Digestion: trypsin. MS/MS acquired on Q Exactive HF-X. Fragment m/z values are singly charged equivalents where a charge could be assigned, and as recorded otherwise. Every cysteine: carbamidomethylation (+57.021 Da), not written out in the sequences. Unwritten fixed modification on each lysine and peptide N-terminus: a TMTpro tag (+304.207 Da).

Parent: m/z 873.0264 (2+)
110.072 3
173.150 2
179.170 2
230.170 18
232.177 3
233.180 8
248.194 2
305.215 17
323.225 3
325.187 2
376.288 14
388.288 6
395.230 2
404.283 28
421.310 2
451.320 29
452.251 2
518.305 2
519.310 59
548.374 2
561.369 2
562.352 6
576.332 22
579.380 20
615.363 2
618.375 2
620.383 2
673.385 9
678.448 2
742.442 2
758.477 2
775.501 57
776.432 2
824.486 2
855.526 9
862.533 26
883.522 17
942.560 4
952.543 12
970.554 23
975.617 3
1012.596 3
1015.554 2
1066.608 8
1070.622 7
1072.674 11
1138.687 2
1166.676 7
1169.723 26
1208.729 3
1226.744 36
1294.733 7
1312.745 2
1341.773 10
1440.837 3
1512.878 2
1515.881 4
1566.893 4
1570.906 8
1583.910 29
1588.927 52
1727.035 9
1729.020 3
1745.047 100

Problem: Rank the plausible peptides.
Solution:
* VDGPPLSPVQK [very strong]

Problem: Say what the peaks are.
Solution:
mz,ion
305.215,intact tag
325.187,internal PVQ
376.288,a1
395.230,internal PPLS
404.283,b1
451.320,y1
519.310,b2
561.369,y2-H2O
562.352,y2-NH3
576.332,b3
579.380,y2
673.385,b4
678.448,y3
758.477,y4-NH3
775.501,y4
855.526,a6
862.533,y5
883.522,b6
942.560,a7
952.543,b7-H2O
970.554,b7
975.617,y6
1072.674,y7
1138.687,a9
1166.676,b9
1169.723,y8
1208.729,y9-H2O
1226.744,y9
1294.733,b10
1341.773,y10
1745.047,parent

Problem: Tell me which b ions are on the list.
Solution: b1, b2, b3, b4, b6, b7, b9 and b10.

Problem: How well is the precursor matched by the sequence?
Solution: The theoretical value, m/z 873.0263, yields a relative error of +0.1 ppm.